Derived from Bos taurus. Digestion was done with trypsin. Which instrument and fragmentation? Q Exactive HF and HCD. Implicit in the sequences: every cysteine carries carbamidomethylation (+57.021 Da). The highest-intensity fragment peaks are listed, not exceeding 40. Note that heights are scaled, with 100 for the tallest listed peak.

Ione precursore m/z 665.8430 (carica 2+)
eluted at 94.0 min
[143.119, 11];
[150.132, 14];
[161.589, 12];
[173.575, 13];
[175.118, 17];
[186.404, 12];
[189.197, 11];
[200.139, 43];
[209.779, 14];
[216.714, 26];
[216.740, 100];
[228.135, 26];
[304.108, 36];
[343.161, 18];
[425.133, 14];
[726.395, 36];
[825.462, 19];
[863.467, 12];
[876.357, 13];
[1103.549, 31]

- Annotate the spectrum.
  175.118 = y1 +R; 726.395 = y6; 825.462 = y7 +V; 1103.549 = y9 +DY; 228.135 = b2 +NL; 343.161 = b3 +D; 200.139 = a2

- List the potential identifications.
    NLDYVFGSFLR | high

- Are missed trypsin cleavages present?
  No site was missed.

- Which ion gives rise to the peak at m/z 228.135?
  m/z 228.135 represents b2, namely the first 2 residues (NL), charge 1+.